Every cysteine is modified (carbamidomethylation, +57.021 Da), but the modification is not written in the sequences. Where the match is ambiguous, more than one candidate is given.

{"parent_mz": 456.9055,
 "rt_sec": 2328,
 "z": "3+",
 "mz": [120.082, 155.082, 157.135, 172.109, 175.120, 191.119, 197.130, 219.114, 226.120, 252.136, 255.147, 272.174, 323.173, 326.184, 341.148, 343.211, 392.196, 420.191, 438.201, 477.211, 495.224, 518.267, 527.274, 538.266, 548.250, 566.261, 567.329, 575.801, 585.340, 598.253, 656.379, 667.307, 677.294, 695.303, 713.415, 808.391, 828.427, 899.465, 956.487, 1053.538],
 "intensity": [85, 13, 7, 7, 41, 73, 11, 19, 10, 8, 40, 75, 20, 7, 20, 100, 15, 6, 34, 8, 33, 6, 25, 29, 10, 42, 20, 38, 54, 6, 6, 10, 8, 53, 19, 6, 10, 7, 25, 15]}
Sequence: AFPPGADGAELAPR
Match confidence: 0.99
Modifications: none
Error: +8.2 ppm
Matched intensity: 77%
Backbone bonds with an ion: 10 of 13
Source protein: Coiled-coil domain-containing protein 117 (CCDC117, Q8IWD4)
Residues: 31-44
Observed mass: 1367.695 Da
Residues whose order the peaks leave open: A1-F2, D7-G8, E10-L11
What each peak is: 175.12 (y(1) +R) | 272.17 (y(2) +P) | 343.21 (y(3) +A) | 172.11 (y(3)++) | 585.34 (y(5) +EL) | 656.38 (y(6) +A) | 828.43 (y(8) +DG) | 899.47 (y(9) +A) | 956.49 (y(10) +G) | 1053.54 (y(11) +P) | 527.27 (y(11)++) | 575.80 (y(12)++ +P) | 219.11 (b(2) +AF) | 255.15 (y(2)-NH3) | 326.18 (y(3)-NH3) | 567.33 (y(5)-H2O) | 518.27 (y(11)-H2O++) | 191.12 (a(2)) | 155.08 (int. PG) | 226.12 (int. PGA) | 252.14 (int. PPG) | 323.17 (int. PPGA) | 341.15 (int. PGAD) | 438.20 (int. PPGAD) | 495.22 (int. PPGADG) | 120.08 (Imm-F)

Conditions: Derived from Homo sapiens. For digestion, trypsin was used. MS2 fragmentation method: HCD.